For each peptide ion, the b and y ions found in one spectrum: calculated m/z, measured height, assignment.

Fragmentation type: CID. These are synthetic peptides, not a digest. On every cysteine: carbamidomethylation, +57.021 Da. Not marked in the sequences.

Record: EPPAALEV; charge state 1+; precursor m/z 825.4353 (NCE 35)
247.129|8 = y2
324.155|10 = b3
360.213|49 = y3
395.193|25 = b4
431.250|78 = y4
466.230|114 = b5
502.287|81 = y5
579.314|673 = b6
599.340|580 = y6
696.393|69 = y7
708.356|1000 = b7

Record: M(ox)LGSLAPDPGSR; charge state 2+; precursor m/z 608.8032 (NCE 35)
175.119|2 = y1
261.127|105 = b2
262.151|9 = y2
314.656|6 = y6++
318.148|53 = b3
319.172|6 = y3
350.175|3 = y7++
405.180|88 = b4
416.225|824 = y4
450.233|4 = y9++
478.743|7 = y10++
518.264|233 = b5
531.252|13 = y5
535.285|12 = y11++
589.301|635 = b6
628.305|1000 = y6
686.354|9 = b7
699.342|565 = y7
801.381|412 = b8
812.426|199 = y8
898.434|4 = b9
899.458|89 = y9
955.455|6 = b10
956.480|217 = y10
1042.487|4 = b11
1069.564|10 = y11

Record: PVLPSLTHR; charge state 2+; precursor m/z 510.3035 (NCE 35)
175.119|56 = y1
197.128|302 = b2
307.174|8 = y5++
310.213|309 = b3
312.178|20 = y2
355.701|53 = y6++
407.265|21 = b4
412.243|325 = y7++
413.226|167 = y3
423.248|15 = b8++
461.777|36 = y8++
494.297|24 = b5
526.310|15 = y4
607.381|14 = b6
613.342|36 = y5
708.429|10 = b7
710.394|1000 = y6
823.478|236 = y7
845.488|50 = b8
922.547|18 = y8

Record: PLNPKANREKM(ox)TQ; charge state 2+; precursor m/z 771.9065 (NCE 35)
248.124|10 = y2
325.187|344 = b3
395.159|60 = y3
422.240|31 = b4
497.243|22 = y8++
510.783|17 = b9++
523.254|53 = y4
550.335|98 = b5
574.830|168 = b10++
609.817|339 = y10++
621.372|91 = b6
648.348|103 = b11++
652.297|71 = y5
666.838|1000 = y11++
698.872|501 = b12++
735.415|99 = b7
808.398|15 = y6
891.516|88 = b8
922.441|80 = y7
993.478|341 = y8
1020.559|167 = b9
1121.573|60 = y9
1148.653|388 = b10
1218.626|653 = y10
1295.689|39 = b11
1332.669|26 = y11

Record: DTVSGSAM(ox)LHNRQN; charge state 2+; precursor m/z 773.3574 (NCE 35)
261.119|2 = y2
316.150|8 = b3
403.182|11 = b4
417.220|36 = y3
460.204|15 = b5
464.725|6 = y7++
500.243|16 = y8++
508.229|3 = b10++
531.263|142 = y4
547.236|8 = b6
565.251|20 = b11++
572.270|48 = y10++
615.786|92 = y11++
618.273|42 = b7
643.301|121 = b12++
665.320|84 = y12++
668.322|141 = y5
707.331|793 = b13++
715.844|630 = y13++
765.308|1000 = b8
781.406|46 = y6
878.392|31 = b9
928.442|66 = y7
999.479|47 = y8
1015.451|75 = b10
1086.511|39 = y9
1129.494|26 = b11
1143.532|30 = y10
1230.564|32 = y11
1285.595|34 = b12
1413.654|4 = b13

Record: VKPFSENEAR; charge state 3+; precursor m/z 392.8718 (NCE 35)
175.119|29 = y1
228.171|210 = b2
236.650|14 = b4++
245.124|63 = y4++
246.156|108 = y2
280.166|9 = b5++
309.646|15 = y5++
325.223|1 = b3
344.687|170 = b6++
353.162|46 = y6++
375.199|132 = y3
426.696|8 = y7++
466.230|268 = b8++
472.292|38 = b4
475.222|1000 = y8++
489.242|220 = y4
501.748|9 = b9++
539.270|175 = y9++
559.324|25 = b5
618.284|20 = y5
688.366|34 = b6
705.316|22 = y6
802.409|3 = b7
852.385|4 = y7
949.437|1 = y8

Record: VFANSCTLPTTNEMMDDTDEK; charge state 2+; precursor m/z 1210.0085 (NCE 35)
391.182|7 = y3
432.224|3 = b4
492.230|13 = y4
519.256|9 = b5
607.257|37 = y5
614.229|9 = y10++
679.287|6 = b6
715.276|4 = y12++
722.284|57 = y6
780.334|14 = b7
820.345|7 = y14++
853.324|66 = y7
893.419|108 = b8
950.884|6 = y16++
984.365|61 = y8
990.471|9 = b9
994.400|18 = y17++
1051.422|39 = y18++
1086.940|67 = y19++
1091.519|14 = b10
1113.407|34 = y9
1160.474|6 = y20++
1192.567|157 = b11
1227.450|55 = y10
1306.610|10 = b12
1328.498|48 = y11
1429.546|20 = y12
1435.652|13 = b13
1526.599|1000 = y13
1566.693|18 = b14
1639.683|97 = y14
1697.733|19 = b15
1740.730|43 = y15
1812.760|18 = b16
1900.761|19 = y16
1927.787|9 = b17
1987.793|15 = y17

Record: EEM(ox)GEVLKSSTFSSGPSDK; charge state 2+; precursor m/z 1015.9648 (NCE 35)
349.172|10 = y3
406.128|11 = b3
446.225|102 = y4
463.149|10 = b4
463.217|10 = y9++
503.246|143 = y5
510.239|58 = b9++
550.249|1 = y11++
553.755|3 = b10++
590.278|156 = y6
592.192|51 = b5
604.279|1 = b11++
614.296|4 = y12++
677.310|274 = y7
691.260|83 = b6
720.372|56 = y14++
721.329|7 = b13++
793.356|8 = b15++
804.344|174 = b7
813.404|109 = y16++
824.378|176 = y8
841.883|3 = b16++
885.399|6 = b17++
886.922|483 = y17++
925.426|156 = y9
932.439|56 = b8
942.912|109 = b18++
951.443|196 = y18++
1012.458|5 = y10
1019.471|8 = b9
1099.490|1000 = y11
1106.503|40 = b10
1207.551|49 = b11
1227.585|493 = y12
1340.669|463 = y13
1354.620|87 = b12
1439.738|234 = y14
1441.651|52 = b13
1528.684|44 = b14
1568.780|36 = y15
1585.705|53 = b15
1625.802|46 = y16
1682.758|1 = b16
1769.790|17 = b17
1884.817|44 = b18